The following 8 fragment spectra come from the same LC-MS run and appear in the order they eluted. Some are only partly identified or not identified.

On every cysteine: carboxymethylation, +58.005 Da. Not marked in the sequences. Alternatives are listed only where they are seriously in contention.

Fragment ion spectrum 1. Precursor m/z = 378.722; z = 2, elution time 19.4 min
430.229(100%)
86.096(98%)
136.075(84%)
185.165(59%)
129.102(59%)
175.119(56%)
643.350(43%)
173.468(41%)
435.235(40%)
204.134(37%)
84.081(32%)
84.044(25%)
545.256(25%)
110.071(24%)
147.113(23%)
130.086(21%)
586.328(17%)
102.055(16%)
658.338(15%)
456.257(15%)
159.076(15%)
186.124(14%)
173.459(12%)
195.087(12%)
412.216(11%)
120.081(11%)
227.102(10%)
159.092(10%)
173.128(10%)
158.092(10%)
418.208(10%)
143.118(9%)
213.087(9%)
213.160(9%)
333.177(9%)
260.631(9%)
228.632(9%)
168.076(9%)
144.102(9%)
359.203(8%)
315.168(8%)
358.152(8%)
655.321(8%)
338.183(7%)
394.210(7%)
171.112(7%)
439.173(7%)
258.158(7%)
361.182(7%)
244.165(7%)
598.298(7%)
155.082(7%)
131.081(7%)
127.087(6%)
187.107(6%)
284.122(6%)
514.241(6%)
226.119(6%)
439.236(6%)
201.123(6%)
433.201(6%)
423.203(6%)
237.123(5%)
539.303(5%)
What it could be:
- LGREGPK, likely, 80%
Neutral mass: 755.429 Da
Peak annotations:
147.113: y1
244.165: y2
430.229: y4
586.328: y5
643.350: y6
171.112: b2
456.257: b4
228.632: b4^2+
129.102: y1-H2O
130.086: y1-NH3
412.216: y4-H2O
143.118: a2
284.122: internal EGP
84.044: imm(E-H2O)
84.081: imm(K-NH3)
86.096: imm(L/I)
102.055: imm(E)

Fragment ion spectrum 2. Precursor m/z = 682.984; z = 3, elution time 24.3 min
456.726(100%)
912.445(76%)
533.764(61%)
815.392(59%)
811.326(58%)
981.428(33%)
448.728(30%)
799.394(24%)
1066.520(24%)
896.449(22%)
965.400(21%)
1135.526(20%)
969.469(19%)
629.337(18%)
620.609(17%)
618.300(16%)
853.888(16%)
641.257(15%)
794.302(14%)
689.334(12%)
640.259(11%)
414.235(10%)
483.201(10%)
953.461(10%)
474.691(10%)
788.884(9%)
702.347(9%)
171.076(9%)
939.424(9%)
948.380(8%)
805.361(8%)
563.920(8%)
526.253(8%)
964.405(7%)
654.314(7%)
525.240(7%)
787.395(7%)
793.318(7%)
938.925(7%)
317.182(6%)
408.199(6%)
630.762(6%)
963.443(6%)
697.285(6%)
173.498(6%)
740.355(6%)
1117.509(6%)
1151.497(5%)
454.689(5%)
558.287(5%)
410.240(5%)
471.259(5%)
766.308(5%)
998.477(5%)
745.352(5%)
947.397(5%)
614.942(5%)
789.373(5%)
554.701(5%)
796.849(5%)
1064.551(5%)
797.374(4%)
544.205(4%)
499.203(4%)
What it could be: not identified
Neutral mass: 2045.930 Da

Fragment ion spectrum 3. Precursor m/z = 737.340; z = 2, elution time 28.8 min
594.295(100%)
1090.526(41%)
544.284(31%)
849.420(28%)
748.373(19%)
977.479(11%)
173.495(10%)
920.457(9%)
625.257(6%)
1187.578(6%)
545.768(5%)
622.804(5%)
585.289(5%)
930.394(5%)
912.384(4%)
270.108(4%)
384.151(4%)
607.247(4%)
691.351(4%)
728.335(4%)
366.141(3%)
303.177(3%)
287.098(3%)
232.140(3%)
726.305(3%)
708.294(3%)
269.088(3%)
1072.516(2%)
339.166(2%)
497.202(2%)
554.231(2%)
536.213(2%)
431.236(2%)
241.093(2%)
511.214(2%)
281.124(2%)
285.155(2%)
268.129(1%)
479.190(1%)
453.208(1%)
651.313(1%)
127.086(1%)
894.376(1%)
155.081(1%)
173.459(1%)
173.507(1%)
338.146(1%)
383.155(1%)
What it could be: unassigned
Neutral mass: 1472.665 Da

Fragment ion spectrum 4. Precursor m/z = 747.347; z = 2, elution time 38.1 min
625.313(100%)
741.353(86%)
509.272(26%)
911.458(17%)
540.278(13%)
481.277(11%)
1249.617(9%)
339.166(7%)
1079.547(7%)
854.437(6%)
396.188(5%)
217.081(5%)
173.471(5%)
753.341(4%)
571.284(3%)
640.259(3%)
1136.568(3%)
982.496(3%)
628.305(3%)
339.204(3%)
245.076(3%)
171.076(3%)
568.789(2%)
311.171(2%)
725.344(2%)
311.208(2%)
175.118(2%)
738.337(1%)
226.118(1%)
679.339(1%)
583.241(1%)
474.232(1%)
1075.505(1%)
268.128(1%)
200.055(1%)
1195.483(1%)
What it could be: not identified
Neutral mass: 1492.679 Da

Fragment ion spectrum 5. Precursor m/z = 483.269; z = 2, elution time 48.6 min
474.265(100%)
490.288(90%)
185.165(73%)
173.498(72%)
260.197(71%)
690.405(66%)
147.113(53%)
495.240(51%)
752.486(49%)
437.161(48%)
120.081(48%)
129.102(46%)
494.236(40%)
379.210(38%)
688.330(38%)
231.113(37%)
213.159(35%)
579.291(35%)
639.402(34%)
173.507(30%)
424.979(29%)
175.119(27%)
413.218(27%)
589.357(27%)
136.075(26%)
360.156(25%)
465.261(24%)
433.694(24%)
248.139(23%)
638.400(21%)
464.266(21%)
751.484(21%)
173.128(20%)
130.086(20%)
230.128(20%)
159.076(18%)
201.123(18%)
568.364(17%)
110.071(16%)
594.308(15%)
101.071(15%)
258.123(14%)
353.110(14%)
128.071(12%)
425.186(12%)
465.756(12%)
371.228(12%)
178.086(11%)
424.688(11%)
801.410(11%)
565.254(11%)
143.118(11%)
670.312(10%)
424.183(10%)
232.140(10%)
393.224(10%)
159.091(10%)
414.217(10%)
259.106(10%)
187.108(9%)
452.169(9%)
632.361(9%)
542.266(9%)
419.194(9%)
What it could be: no confident match
Neutral mass: 964.523 Da

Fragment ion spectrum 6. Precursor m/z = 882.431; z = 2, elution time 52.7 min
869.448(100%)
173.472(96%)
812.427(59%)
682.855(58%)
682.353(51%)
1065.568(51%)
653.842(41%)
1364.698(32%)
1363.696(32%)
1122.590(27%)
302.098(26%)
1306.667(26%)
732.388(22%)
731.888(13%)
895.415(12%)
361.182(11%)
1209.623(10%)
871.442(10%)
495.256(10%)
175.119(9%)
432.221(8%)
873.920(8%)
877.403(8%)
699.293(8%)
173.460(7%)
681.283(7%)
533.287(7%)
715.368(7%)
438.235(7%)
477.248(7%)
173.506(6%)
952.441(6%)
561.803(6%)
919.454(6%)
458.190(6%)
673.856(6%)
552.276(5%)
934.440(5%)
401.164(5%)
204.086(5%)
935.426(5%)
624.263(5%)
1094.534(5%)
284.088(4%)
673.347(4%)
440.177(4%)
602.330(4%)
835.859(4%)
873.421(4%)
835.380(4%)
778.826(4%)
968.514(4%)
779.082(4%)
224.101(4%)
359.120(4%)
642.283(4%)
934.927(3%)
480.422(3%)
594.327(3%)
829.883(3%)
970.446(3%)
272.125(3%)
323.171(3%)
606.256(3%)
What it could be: no peptide assigned
Neutral mass: 1762.847 Da

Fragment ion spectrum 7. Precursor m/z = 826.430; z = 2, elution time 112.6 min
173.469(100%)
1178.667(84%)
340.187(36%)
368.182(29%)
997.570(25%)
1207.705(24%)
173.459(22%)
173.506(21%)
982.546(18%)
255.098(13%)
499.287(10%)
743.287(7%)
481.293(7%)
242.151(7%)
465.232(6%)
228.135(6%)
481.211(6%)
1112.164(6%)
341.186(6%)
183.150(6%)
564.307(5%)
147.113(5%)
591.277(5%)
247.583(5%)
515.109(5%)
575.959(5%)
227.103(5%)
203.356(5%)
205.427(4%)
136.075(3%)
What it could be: none found
Neutral mass: 1650.845 Da

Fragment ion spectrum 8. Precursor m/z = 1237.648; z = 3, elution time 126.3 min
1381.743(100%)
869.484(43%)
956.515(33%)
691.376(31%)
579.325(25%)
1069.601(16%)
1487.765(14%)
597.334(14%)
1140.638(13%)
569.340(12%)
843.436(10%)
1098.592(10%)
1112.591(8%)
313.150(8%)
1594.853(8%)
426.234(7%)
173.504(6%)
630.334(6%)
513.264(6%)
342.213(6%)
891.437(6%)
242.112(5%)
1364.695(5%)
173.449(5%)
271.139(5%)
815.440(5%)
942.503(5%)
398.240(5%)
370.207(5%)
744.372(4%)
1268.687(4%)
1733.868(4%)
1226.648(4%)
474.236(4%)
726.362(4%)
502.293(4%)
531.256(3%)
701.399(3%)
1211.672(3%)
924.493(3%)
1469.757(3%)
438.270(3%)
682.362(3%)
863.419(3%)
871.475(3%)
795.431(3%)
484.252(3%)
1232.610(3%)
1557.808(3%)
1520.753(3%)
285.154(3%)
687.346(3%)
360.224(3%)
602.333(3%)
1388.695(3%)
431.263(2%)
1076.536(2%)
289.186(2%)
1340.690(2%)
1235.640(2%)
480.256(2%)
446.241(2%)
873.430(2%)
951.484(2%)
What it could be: no peptide assigned
Neutral mass: 3709.922 Da

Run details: The origin of the sample is Sus scrofa. Recorded for this sample: material: vocal fold; treatment: decellularized. The proteins underwent trypsin digestion. The mass spectrometer used for acquisition was Orbitrap Fusion.